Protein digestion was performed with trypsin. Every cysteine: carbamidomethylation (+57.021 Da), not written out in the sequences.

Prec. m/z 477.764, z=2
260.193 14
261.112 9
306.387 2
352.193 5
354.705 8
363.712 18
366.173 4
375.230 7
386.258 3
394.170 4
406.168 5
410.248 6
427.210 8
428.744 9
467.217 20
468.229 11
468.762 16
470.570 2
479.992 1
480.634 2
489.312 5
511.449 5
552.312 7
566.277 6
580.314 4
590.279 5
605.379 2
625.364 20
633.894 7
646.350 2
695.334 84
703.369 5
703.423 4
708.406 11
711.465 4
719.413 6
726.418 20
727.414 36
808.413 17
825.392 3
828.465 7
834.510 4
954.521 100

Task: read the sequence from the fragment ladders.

The precursor sits at m/z 477.764 with charge 2+, so the neutral mass is 953.513 Da.

Series: y; read from: C-terminus; start: water plus a proton (19.018):
y2 260.193: +241.175 = a mass that would fit K + L/I
y3 375.230: +115.037 = D
y5 625.364: +250.134 = a mass that would fit H + L/I
y6 726.418: +101.054 = T
From: last y ion; to: whole peptide (MH+); difference: 228.10 = a mass that would fit D + L/I, or E + V, or M + P, or N + N

b series, N-terminal end first, starting from the mass of a proton (1.007):
b ion 467.217: +466.210 = an open gap
b ion 580.314: +113.097 = L/I
b ion 695.334: +115.020 = D
b ion 808.413: +113.079 = L/I
From the end of the b ladder to the whole peptide (MH+, less water): 128.10 = K

From b 467.217, y 625.364 and the neutral mass: 137.05 = H

So far the sequence reads (228.10 Da)THLDLK, with masses in place of the unread parts. Read L as L or I.

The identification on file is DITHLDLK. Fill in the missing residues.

228.10 = DI (calculated 228.111)
Calculated mass 953.518 Da; observed 953.513 Da.

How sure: 0.98
Peak assignments: 260.193 y2; 354.705 y6-H2O^2; 363.712 y6^2; 366.173 internal-HLD; 375.230 y3; 467.217 b4; 468.762 precursor-H2O^2; 552.312 a5; 580.314 b5; 625.364 y5; 695.334 b6; 708.406 y6-H2O; 726.418 y6; 808.413 b7; 954.521 precursor